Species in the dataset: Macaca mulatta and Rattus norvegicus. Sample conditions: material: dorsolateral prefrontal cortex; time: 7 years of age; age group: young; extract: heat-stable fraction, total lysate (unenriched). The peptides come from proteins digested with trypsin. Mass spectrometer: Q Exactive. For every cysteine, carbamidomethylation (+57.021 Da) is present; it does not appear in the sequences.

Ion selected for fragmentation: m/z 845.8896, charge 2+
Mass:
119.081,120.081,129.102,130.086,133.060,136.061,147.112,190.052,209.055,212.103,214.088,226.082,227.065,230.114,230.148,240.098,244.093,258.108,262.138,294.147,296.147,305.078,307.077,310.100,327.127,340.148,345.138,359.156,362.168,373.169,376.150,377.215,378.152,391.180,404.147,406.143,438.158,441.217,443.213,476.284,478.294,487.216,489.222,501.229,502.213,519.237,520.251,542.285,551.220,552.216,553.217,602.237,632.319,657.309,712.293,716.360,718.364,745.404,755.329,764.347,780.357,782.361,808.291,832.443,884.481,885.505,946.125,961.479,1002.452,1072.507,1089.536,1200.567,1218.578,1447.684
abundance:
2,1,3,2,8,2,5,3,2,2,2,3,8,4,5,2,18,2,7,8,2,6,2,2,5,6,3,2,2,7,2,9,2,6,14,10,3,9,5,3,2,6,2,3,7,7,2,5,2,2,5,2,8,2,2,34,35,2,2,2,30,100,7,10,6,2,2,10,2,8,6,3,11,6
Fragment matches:
ion	m/z
y(1) +K	147.112
y(2) +D	262.138
y(3) +E	391.180
y(4) +Q	519.237
y(5) +L	632.319
y(6) +L	745.404
y(7) +S	832.443
y(8) +E	961.479
y(9) +Q	1089.536
y(10) +E	1218.578
y(12) +TQ	1447.684
b(2) +DQ	244.093
b(3) +T	345.138
b(5) +QE	602.237
y(1)-H2O	129.102
y(1)-NH3	130.086
y(3)-H2O	373.169
y(4)-H2O	501.229
y(4)-NH3	502.213
y(9)-NH3	1072.507
y(10)-H2O	1200.567
b(2)-H2O	226.082
b(2)-NH3	227.065
b(3)-H2O	327.127
TQE internal	359.156
QTQE internal	487.216
Leading candidate: DQTQEQESLLQEDK, confident
Modified residues: none; Molecular formula: C68H111N19O31; Calculated mass: 1689.7693 Da; Intensity explained: 30%; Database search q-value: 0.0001; Order not shown by the fragments: D1-Q2